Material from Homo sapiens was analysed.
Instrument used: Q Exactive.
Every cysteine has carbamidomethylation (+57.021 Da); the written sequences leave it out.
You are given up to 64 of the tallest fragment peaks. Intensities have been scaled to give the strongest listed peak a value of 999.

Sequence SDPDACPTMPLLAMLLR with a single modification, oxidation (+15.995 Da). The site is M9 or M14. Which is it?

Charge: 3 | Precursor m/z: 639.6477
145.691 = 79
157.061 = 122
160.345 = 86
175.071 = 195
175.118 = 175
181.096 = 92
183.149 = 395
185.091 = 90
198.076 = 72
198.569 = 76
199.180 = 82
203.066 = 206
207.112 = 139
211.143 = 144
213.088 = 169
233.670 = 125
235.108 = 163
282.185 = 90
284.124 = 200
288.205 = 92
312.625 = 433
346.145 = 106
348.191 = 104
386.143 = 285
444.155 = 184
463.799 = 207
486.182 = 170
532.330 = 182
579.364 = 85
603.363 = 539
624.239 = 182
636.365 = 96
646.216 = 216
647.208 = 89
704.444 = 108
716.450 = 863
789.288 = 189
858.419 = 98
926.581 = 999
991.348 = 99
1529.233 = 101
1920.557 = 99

The modification must be on M9, not on M14, to fit y5 at 603.363, y6 at 716.450 and y8 at 926.581. M9 bears the modification, and the peptide is SDPDACPTM[Oxidation]PLLAMLLR.

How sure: very high
Labelled peaks: 926.581 -> y8, 716.450 -> y6, 603.363 -> y5, 183.149 -> int PL-CO, 646.216 -> b6, 463.799 -> y8 2+, 203.066 -> b2, 284.124 -> int PDA, 175.071 -> a2, 444.155 -> int PDAC, 532.330 -> y4, 175.118 -> y1, 486.182 -> b5, 213.088 -> int DP, 211.143 -> int PL, 346.145 -> int PTM[Oxidation], 991.348 -> b9, 636.365 -> y11 2+, 288.205 -> y2, 185.091 -> int DP-CO